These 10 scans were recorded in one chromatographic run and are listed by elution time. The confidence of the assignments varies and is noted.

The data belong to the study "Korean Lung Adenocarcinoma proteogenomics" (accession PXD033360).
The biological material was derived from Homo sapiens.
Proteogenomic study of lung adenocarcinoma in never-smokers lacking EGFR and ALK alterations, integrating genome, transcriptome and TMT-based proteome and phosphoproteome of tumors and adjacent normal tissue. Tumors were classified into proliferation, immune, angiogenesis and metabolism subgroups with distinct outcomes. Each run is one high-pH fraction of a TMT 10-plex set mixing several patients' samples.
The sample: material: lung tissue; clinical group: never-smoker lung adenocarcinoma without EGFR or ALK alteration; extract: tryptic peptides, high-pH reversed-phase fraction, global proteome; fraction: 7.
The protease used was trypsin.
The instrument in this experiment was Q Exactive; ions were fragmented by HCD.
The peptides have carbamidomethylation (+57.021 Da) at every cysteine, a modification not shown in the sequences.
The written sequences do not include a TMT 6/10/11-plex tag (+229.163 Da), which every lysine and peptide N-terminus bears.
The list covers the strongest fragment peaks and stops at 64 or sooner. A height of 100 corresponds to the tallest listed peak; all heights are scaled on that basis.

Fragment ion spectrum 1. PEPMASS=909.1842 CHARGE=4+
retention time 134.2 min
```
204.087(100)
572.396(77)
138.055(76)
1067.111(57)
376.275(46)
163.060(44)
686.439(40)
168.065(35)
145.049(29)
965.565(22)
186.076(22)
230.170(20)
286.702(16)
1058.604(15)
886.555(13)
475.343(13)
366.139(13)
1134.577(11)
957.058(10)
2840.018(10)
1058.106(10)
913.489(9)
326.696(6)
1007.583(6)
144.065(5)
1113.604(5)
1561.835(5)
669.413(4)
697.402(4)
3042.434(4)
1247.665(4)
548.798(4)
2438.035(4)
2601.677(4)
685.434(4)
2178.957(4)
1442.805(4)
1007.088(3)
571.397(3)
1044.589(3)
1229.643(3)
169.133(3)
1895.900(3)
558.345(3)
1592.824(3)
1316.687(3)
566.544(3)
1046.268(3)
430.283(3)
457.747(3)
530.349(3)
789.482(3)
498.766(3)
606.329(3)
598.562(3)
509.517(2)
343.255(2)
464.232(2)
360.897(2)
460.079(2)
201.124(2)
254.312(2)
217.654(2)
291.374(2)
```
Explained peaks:
y1 +K 376.28
y2 +V 475.34
y3 +P 572.40
y3^2 286.70
y4 +N 686.44
y6 +SI 886.56
b1 +L 343.26
b2 +S 430.28
b3 +Q 558.35
b8 1044.59
y4-NH3 669.41
b7-H2O 913.49
b9-H2O 1113.60
a3 530.35
oxonium HexNAc fragment 138.06
oxonium HexNAc fragment 144.07
oxonium HexNAc-2H2O 168.07
oxonium HexNAc-H2O 186.08
oxonium HexNAc 204.09
oxonium HexHexNAc 366.14
Y0^2 965.57
Y1^2 1067.11
internal LS 201.12
whole tag 230.17
Best candidate: LSQGN[Glycan:HexNAc2Hex8]TTLSINPVK with an M+1 precursor (90%)
Bond coverage: 8 of 13

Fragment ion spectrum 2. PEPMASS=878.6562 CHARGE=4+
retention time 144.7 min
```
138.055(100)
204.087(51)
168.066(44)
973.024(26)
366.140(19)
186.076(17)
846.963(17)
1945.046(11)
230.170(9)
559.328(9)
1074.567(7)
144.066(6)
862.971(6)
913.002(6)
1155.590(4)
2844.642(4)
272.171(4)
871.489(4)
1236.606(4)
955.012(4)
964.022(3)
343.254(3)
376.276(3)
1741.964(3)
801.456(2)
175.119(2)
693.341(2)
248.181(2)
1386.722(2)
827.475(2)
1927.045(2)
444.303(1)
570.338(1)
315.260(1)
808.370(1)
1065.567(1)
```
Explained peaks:
y1 +R 175.12
y2 +P 272.17
y5 +ANI 570.34
y8 +GSL 827.48
b1 +I 343.25
b2 +T 444.30
b3 +D 559.33
b5 +IE 801.46
a1 315.26
oxonium HexNAc fragment 138.06
oxonium HexNAc fragment 144.07
oxonium HexNAc-2H2O 168.07
oxonium HexNAc-H2O 186.08
oxonium HexNAc 204.09
oxonium HexHexNAc 366.14
Y0^2 871.49
Y1^2 973.02
Y2^2 1074.57
Y0 1741.96
Y1 1945.05
whole tag 230.17
Best candidate: ITDIENGSLANIPR with an N-glycan of about 1769 Da, composition not settled, taking the precursor as the M+1 isotope peak (90%)

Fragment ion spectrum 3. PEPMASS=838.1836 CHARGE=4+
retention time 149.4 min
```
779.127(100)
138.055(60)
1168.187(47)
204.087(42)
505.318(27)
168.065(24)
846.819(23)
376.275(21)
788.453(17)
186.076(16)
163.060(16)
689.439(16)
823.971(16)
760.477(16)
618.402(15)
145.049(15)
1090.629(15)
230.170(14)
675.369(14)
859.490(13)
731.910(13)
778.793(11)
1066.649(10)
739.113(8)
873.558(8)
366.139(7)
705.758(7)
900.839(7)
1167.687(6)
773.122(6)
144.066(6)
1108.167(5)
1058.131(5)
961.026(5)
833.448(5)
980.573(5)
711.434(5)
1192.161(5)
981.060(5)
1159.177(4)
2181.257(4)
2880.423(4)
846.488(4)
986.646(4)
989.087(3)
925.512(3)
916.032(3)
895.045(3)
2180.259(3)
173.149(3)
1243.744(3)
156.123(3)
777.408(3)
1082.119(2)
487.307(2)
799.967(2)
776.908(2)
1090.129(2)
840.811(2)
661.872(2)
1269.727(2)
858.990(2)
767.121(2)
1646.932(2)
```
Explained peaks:
y1 +K 376.28
y2 +E 505.32
y3 +L 618.40
y4 +A 689.44
y5 +A 760.48
y6 +L 873.56
y7 +I 986.65
y9 +QE 1243.74
y12^2 +STK 895.05
y2-H2O 487.31
oxonium HexNAc fragment 138.06
oxonium HexNAc fragment 144.07
oxonium HexNAc-2H2O 168.07
oxonium HexNAc-H2O 186.08
oxonium HexNAc 204.09
oxonium HexHexNAc 366.14
Y0^3 711.43
Y1^3 779.13
Y2^3 846.82
Y3^3 900.84
Y0^2 1066.65
Y1^2 1168.19
Y2^2 1269.73
whole tag 230.17
Best candidate: N[Glycan:HexNAc2Hex5]STKQEILAALEK with an M+1 precursor (90%)
Bond coverage: 9 of 12

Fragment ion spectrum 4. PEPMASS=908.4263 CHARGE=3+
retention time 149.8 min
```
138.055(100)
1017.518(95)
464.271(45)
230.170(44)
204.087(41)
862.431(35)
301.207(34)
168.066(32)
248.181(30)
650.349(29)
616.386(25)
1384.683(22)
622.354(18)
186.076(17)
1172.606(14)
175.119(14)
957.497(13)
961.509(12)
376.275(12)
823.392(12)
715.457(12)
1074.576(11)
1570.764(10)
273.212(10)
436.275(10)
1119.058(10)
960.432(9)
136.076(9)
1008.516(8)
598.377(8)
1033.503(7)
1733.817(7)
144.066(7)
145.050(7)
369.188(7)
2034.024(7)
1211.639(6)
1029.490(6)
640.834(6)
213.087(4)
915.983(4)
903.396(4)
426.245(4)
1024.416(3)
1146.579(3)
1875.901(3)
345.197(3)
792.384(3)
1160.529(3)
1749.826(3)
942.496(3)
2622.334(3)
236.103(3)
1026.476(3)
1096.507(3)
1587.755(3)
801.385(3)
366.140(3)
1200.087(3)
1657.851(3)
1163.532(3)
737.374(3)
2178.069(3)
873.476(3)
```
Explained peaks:
y1 +R 175.12
b1 +A 301.21
b2 +Y 464.27
b3 +W 650.35
b5 +PD 862.43
b7 +VI 1074.58
b8 +H 1211.64
y3-NH3 369.19
b9-H2O^2 640.83
a1 273.21
a2 436.28
a3 622.35
oxonium HexNAc fragment 138.06
oxonium HexNAc fragment 144.07
oxonium HexNAc-2H2O 168.07
oxonium HexNAc-H2O 186.08
oxonium HexNAc 204.09
oxonium HexHexNAc 366.14
Y0^2 915.98
Y1^2 1017.52
Y2^2 1119.06
Y3^2 1200.09
Y1 2034.02
internal PD 213.09
Y immonium 136.08
whole tag 230.17
Best candidate: AYWPDVIHSFPN[Glycan:HexNAc2Hex3]R (90%)
Bond coverage: 7 of 12

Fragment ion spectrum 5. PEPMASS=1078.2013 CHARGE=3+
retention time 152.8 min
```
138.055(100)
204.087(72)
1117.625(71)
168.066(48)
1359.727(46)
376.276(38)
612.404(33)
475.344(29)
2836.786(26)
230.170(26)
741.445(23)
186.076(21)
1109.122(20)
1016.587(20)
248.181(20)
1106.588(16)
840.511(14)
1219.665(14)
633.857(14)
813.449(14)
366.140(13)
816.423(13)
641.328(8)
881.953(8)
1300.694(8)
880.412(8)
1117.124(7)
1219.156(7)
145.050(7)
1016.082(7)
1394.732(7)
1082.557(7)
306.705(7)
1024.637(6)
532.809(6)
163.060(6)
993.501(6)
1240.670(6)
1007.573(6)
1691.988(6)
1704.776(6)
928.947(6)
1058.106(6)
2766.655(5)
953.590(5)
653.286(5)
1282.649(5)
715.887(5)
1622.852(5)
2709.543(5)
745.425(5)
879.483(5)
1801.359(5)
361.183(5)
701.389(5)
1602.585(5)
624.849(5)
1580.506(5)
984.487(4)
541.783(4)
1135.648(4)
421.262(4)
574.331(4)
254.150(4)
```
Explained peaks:
y1 +K 376.28
y2 +V 475.34
y3 +H 612.40
y3^2 306.71
y4 +E 741.45
y5 +V 840.51
y6 +L 953.59
y7 +A 1024.64
b6 879.48
oxonium HexNAc fragment 138.06
oxonium HexNAc-2H2O 168.07
oxonium HexNAc-H2O 186.08
oxonium HexNAc 204.09
oxonium HexHexNAc 366.14
Y1^3 745.43
Y0^2 1016.08
Y1^2 1117.63
Y2^2 1219.16
whole tag 230.17
Y2^2+i 1219.67
Best candidate: TNSTFVQALVEHVK carrying about 1200 Da of N-glycan of unsettled composition, taking the precursor as the M+1 isotope peak (90%)

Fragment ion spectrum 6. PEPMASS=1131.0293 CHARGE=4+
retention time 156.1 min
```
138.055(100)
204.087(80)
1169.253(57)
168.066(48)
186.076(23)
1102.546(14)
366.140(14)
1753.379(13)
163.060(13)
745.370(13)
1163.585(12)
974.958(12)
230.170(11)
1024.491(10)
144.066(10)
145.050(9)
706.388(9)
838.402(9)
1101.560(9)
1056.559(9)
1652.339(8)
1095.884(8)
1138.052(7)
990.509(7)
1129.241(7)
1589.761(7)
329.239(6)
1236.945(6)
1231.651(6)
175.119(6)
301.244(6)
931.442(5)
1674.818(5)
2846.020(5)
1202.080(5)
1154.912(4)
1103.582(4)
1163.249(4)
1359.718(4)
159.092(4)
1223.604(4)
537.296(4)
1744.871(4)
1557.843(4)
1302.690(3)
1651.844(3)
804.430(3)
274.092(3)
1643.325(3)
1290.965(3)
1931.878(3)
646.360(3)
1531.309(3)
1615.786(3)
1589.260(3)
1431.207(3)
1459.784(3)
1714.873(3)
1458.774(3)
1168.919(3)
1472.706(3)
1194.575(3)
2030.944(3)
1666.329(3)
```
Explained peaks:
y1 +R 175.12
y6 706.39
y9^2 +PNR 537.30
y13^2 745.37
y15^2 +GE 838.40
y16^2 +W 931.44
y17^2 +S 974.96
y18^2 +V 1024.49
y20^2 +GV 1102.55
y21^2 +A 1138.05
y22^2 +Q 1202.08
b1 +V 329.24
y9-NH3 1056.56
y13-NH3 1472.71
y17-NH3 1931.88
y18-NH3 2030.94
a1 301.24
oxonium HexNAc fragment 138.06
oxonium HexNAc fragment 144.07
oxonium HexNAc-2H2O 168.07
oxonium HexNAc-H2O 186.08
oxonium HexNAc 204.09
oxonium HexHexNAc 366.14
Y0^3 1101.56
Y1^3 1169.25
Y2^3 1236.95
Y3^3 1290.97
Y0^2 1651.84
Y1^2 1753.38
W immonium 159.09
whole tag 230.17
Y0^2+i 1652.34
Best candidate: VN[Glycan:HexNAc2Hex5]GTWLQAGVVSWGEGCAQPNRPGIYTR with an M+2 precursor (90%)
Bond coverage: 12 of 27

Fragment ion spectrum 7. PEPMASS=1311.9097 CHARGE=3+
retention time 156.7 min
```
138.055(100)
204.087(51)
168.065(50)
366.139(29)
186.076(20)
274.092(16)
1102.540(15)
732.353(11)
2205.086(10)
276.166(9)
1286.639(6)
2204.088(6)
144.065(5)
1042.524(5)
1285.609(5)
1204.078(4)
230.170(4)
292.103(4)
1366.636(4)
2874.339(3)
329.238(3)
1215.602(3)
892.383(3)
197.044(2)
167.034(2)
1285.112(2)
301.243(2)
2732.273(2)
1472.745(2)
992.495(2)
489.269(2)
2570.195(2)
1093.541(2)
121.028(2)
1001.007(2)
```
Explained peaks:
y2 +TR 276.17
b1 +V 329.24
b2 +C 489.27
b4 +QD 732.35
b5 +C 892.38
b8 +PLL 1215.60
b9 +A 1286.64
a1 301.24
oxonium HexNAc fragment 138.06
oxonium HexNAc fragment 144.07
oxonium HexNAc-2H2O 168.07
oxonium HexNAc-H2O 186.08
oxonium HexNAc 204.09
oxonium HexHexNAc 366.14
Y0^2 1001.01
Y2^2 1204.08
Y3^2 1285.11
Y1 2204.09
whole tag 230.17
Y3^2+i 1285.61
Y1+i 2205.09
Best candidate: VCQDCPLLAPLNDTR with an N-glycan of about 1931 Da, composition not settled, taking the precursor as the M+2 isotope peak (90%)

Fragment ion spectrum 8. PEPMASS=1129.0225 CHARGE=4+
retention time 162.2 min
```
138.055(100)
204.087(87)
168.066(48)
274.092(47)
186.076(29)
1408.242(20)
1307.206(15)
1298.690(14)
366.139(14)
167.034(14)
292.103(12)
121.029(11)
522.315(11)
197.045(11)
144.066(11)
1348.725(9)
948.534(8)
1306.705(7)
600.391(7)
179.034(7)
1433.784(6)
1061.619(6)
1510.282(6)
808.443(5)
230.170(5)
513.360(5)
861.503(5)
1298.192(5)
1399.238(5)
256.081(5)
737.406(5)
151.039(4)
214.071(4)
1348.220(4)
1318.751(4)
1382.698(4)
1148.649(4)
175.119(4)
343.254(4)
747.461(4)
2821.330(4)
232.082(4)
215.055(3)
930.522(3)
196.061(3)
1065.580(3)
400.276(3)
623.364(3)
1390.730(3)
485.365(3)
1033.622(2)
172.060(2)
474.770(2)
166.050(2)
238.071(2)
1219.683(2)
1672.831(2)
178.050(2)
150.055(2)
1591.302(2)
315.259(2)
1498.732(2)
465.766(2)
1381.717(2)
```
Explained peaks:
y1 +R 175.12
y4 +PHL 522.32
y5 +T 623.36
y6 +N 737.41
y7 +A 808.44
y10 +GSL 1065.58
b1 +L 343.25
b2 +G 400.28
b3 +L 513.36
b4 +S 600.39
b5 +F 747.46
b6 +N 861.50
b7 +S 948.53
b8 +I 1061.62
b9 +S 1148.65
b10 +A 1219.68
b11 +V 1318.75
b12 +D 1433.78
b7-H2O 930.52
a1 315.26
a3 485.37
a8 1033.62
oxonium HexNAc fragment 138.06
oxonium HexNAc fragment 144.07
oxonium HexNAc-2H2O 168.07
oxonium HexNAc-H2O 186.08
oxonium HexNAc 204.09
oxonium HexHexNAc 366.14
Y0^2 1306.71
Y1^2 1408.24
whole tag 230.17
Y0^2+i 1307.21
Best candidate: LGLSFNSISAVDNGSLANTPHLR, glycosylated (about 1899 Da of glycan, composition uncertain), taking the precursor as the M+2 isotope peak (90%)

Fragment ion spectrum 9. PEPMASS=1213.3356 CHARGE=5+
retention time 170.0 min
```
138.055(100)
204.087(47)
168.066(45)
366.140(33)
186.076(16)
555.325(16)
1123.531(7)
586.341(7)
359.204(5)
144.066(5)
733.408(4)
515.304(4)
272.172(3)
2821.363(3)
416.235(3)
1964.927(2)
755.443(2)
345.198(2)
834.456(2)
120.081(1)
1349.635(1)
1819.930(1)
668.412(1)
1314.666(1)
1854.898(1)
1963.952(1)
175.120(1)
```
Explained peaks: none made
Best candidate: unassigned

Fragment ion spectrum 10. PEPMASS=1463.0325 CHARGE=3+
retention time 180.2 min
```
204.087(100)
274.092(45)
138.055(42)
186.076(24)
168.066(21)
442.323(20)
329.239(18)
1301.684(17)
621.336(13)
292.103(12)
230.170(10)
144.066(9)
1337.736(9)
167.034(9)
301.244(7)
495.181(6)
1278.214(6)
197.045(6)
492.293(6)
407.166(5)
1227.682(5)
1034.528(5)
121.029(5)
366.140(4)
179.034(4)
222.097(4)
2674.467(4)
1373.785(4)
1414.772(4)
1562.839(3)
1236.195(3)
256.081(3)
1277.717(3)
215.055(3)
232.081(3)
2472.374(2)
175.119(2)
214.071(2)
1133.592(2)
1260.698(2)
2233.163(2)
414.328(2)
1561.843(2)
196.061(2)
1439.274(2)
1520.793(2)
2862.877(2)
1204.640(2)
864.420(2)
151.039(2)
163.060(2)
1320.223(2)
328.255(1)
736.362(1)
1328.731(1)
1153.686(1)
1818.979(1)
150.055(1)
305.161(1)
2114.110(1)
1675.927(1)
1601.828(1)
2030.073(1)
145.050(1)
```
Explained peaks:
y1 +R 175.12
y4 +GIF 492.29
y5 +E 621.34
y6 +D 736.36
y7 +Q 864.42
y9 +GI 1034.53
y10 +V 1133.59
y11 +A 1204.64
y12 +P 1301.68
y13 +L 1414.77
y14 +F 1561.84
y17 +GSL 1818.98
y19 +PN 2030.07
b1 +V 329.24
b2 +L 442.32
y2-NH3 305.16
b9-NH3 1153.69
a1 301.24
a2 414.33
oxonium HexNAc fragment 138.06
oxonium HexNAc fragment 144.07
oxonium HexNAc-2H2O 168.07
oxonium HexNAc-H2O 186.08
oxonium HexNAc 204.09
oxonium NeuAc-H2O 274.09
oxonium NeuAc 292.10
oxonium HexHexNAc 366.14
Y0^2 1236.20
Y1^2 1337.74
Y2^2 1439.27
Y1 2674.47
whole tag 230.17
y14+i 1562.84
Best candidate: VLPN[Glycan:HexNAc4Hex5NeuAc1]GSLFLPAVGIQDEGIFR with an M+2 precursor (90%)
Bond coverage: 14 of 20